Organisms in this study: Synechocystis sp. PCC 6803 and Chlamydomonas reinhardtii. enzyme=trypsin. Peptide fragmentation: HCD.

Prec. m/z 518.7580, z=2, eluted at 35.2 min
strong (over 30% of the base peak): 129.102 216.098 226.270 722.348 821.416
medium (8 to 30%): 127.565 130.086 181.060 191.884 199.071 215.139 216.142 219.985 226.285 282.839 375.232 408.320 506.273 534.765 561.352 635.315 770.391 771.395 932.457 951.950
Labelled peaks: 375.232 (y3+), 506.273 (y4+), 635.315 (y5+), 722.348 (y6+), 821.416 (y7+), 216.098 (b2+), 199.071 (b2-NH3+)
Best match: SQVSEMTVR
Confidence in the match: high
Chemical formula: C41H73N13O16S; Calculated mass: 1035.5019 Da; Bonds covered: 5 of 8; Protein's organism: Chlamydomonas reinhardtii; Precursor neutral mass: 1035.501 Da; Residues whose order the peaks leave open: S1-Q2, T7-R9